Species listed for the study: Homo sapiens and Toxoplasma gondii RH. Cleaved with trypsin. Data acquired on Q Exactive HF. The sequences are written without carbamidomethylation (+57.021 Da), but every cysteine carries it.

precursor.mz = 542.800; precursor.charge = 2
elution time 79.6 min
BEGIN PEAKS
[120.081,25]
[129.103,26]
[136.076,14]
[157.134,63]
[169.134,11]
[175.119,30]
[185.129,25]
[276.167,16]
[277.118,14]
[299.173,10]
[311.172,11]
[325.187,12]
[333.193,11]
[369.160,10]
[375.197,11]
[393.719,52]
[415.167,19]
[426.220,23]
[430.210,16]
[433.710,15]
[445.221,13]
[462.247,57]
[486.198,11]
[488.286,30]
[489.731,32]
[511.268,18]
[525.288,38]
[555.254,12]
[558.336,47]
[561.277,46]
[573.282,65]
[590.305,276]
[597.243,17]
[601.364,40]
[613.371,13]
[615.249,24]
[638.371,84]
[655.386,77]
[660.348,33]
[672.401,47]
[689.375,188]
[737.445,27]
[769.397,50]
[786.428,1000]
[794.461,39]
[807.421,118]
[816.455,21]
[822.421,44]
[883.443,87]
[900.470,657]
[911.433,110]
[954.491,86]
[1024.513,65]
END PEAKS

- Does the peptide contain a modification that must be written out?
  Modifications to report: none.

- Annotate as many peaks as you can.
    157.134 a2
  175.119 y1
  185.129 b2
  276.167 y2
  299.173 b3
  311.172 internal-NPV
  325.187 internal-INP
  393.719 y6^2+
  445.221 y3-17
  462.247 y3
  511.268 internal-PVQW
  573.282 y4-17
  590.305 y4
  689.375 y5
  769.397 y6-17
  786.428 y6
  883.443 y7-17
  900.470 y7

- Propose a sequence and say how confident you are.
  AINPVQWTR [0.99]

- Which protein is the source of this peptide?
  Uncharacterized protein (BN1205_030190, B9QN06, Toxoplasma gondii), residues 15 to 23.